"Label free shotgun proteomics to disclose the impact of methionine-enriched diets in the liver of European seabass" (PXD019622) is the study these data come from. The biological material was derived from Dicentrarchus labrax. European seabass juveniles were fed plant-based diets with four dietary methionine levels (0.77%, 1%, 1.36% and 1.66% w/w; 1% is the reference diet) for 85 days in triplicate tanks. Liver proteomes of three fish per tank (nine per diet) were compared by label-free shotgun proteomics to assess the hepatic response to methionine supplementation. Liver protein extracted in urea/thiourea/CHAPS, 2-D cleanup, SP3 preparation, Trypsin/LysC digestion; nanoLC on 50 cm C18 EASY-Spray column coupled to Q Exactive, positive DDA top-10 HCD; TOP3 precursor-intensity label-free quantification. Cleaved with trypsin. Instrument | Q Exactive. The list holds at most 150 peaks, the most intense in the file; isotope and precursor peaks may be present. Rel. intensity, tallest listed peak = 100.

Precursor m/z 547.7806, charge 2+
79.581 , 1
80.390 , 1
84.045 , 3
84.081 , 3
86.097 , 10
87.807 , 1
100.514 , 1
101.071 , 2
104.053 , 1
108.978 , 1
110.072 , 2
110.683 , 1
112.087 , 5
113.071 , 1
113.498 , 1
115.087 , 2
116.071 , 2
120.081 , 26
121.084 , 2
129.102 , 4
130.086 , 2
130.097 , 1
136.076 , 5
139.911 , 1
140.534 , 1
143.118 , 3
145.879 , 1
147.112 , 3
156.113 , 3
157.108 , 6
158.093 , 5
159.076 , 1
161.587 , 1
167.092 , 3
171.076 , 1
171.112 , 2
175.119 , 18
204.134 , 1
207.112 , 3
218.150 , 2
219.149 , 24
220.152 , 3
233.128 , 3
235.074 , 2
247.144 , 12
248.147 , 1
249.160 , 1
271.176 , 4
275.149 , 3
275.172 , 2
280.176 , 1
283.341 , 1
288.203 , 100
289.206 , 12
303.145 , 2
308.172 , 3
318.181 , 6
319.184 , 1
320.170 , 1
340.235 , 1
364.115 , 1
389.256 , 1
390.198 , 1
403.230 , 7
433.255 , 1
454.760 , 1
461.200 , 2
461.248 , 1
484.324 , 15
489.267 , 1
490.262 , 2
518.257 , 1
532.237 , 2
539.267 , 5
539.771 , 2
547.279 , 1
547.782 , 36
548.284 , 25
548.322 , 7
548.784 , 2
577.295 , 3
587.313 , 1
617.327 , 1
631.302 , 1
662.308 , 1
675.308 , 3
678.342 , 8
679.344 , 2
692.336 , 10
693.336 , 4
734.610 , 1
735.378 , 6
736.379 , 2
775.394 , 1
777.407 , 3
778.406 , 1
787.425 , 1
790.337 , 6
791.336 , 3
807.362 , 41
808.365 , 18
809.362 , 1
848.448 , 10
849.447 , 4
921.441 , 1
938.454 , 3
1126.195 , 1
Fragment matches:
175.119: y1 +R
288.203: y2 +L
403.230: y3 +D
518.257: y4 +D
303.145: y5(2+) +S
662.308: y6 +G
775.394: y7 +L
938.454: y8 +Y
320.170: b2 +RY
433.255: b3 +L
692.336: b6 +GSD
807.362: b7 +D
157.108: y1-H2O
158.093: y1-NH3
271.176: y2-NH3
675.308: b6-NH3
790.337: b7-NH3
539.267: precursor-NH3(2+)
547.782: precursor(2+)
143.118: internal-LG-CO
171.112: internal-LG
86.097: Imm-L/I
112.087: Imm-R-NH3
136.076: Imm-Y
289.206: y2 iso1
539.771: precursor-NH3(2+) iso1
548.284: precursor(2+) iso1
548.784: precursor(2+) iso2
693.336: b6 iso1
791.336: b7-NH3 iso1
808.365: b7 iso1
809.362: b7 iso2
Putative peptide: RYLGSDDLR
Confidence: 0.99
PTMs: none; Chemical formula: C46H75N15O16; Explained intensity: 60%; Bonds covered: 8 of 8; Residues whose order the peaks leave open: none
Likely interfering peptide: FVAVTSSNAAK (2+), giving y1 147.112, y2 218.150, b2 247.144, b3 318.181, y5 490.262, y6 577.295, y7 678.342, y8 777.407, y9 848.448